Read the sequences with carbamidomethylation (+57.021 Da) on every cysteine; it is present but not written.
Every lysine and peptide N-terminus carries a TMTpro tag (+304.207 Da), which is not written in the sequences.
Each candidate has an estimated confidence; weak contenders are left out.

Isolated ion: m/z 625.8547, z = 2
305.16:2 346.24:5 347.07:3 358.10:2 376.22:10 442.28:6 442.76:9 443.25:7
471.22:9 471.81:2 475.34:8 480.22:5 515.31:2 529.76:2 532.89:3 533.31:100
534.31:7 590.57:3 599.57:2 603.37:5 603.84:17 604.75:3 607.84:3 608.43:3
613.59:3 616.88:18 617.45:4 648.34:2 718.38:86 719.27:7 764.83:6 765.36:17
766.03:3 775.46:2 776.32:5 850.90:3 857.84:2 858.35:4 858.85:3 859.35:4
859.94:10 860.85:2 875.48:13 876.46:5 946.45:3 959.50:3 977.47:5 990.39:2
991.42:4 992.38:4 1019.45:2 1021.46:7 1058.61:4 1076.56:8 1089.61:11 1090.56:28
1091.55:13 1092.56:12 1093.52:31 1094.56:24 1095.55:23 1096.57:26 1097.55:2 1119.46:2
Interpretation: AVQDGTTVR (confidence 0.99)
Mods: only the fixed ones; Intensity explained: 47%; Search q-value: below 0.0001; From protein: Putative short chain oxidoreductase (KY5_1079c, A0A291Q3M2); Position in protein: 2-10; Residues the ladder does not order: none
Fragment assignments: 376.22 = b1; 475.34 = b2; 515.31 = y5-H2O; 533.31 = y5; 534.31 = y5 iso1; 603.37 = b3; 616.88 = parent-H2O++; 648.34 = y6; 718.38 = b4; 719.27 = b4 iso1; 775.46 = b5; 776.32 = y7; 859.35 = b6-NH3; 875.48 = y8; 876.46 = b6; 959.50 = b7-H2O; 977.47 = b7; 1058.61 = b8-H2O; 1076.56 = b8

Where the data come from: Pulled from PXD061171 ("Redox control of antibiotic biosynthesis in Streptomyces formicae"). The sample material stems from Streptomyces formicae. Conditions of this sample: material: whole-cell biomass; medium: SFM agar; time: 5 days growth. For digestion, trypsin was used. Instrument used: Orbitrap Eclipse. Fragmentation used: CID. Expect fragment mass errors of up to 0.5 m/z.